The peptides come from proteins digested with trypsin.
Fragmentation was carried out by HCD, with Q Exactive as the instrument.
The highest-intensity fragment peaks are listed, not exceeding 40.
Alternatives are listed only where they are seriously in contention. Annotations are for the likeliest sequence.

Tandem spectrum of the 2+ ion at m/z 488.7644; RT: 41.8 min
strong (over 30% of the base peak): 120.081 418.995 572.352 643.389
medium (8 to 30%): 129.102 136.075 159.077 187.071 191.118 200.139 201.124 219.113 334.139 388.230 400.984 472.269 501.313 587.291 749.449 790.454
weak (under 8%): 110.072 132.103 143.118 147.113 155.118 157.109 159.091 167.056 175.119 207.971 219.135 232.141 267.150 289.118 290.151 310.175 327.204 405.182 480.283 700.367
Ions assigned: y1 (175.12); y2 (232.14); y4 (388.23); y5 (501.31); y6 (572.35); y7 (643.39); y8 (790.45); b2 (187.07); b3 (334.14); b4 (405.18); y1-H2O (157.11); a2 (159.08); int. AF-CO (191.12); int. AF (219.11); int. AFA (290.15); int. LGVG (327.20); imm F (120.08)
Assignment: DAFAALGVGR
Reliability: very strong
Mods: none
Formula: C43H69N13O13
Monoisotopic mass: 975.5138 Da
Precursor mass error: +0.5 ppm
Cleavages seen: 7 of 9
Observed mass: 975.514 Da